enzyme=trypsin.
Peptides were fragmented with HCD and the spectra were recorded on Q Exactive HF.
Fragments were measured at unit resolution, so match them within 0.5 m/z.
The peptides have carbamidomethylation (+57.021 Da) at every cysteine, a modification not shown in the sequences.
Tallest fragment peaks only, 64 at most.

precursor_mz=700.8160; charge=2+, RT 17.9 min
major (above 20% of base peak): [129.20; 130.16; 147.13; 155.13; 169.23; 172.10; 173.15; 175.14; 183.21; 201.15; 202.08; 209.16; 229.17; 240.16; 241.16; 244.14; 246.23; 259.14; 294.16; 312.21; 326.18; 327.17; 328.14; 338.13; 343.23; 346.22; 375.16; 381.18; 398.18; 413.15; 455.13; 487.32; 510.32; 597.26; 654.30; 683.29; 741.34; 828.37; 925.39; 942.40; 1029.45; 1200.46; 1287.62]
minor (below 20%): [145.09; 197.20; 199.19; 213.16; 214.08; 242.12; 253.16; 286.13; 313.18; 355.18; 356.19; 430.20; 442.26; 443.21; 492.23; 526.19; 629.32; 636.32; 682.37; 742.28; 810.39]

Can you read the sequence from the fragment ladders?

The precursor at m/z 700.8160 with charge 2+ has a neutral mass of 1399.617 Da.

y ladder, read from the C-terminal end, beginning with water plus a proton (19.018):
y1 147.13: +128.11 = K/Q
y2 294.16: +147.03 = F
y3 381.18: +87.02 = S
y4 510.32: +129.14 = E
y5 597.26: +86.94 = S
y6 654.30: +57.04 = G
y7 741.34: +87.04 = S
y8 828.37: +87.03 = S
y9 942.40: +114.03 = N
y10 1029.45: +87.05 = S
y12 1200.46: +171.01 = a gap (could be G + N, in either order)
y13 1287.62: +87.16 = S
Between the last y ion and the whole peptide (MH+): 113.00 = L/I

The steps fix LS(171.01 Da)SNSSGSESF(K/Q), where a mass stands for residues that they leave open. L is written for L/I.

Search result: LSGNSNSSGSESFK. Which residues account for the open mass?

The gap of 171.01 is GN, calculated 171.064.
Total: 1399.622 Da calculated, 1399.617 Da from the precursor.

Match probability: 0.99
Annotated peaks: 147.13 -> y1; 173.15 -> a2; 201.15 -> b2; 240.16 -> b3-H2O; 294.16 -> y2; 355.18 -> b4-NH3; 381.18 -> y3; 442.26 -> b5-NH3; 492.23 -> y4-H2O; 510.32 -> y4; 597.26 -> y5; 636.32 -> y6-H2O; 654.30 -> y6; 741.34 -> y7; 742.28 -> y7 isotope; 810.39 -> y8-H2O; 828.37 -> y8; 925.39 -> y9-NH3; 942.40 -> y9; 1029.45 -> y10; 1200.46 -> y12; 1287.62 -> y13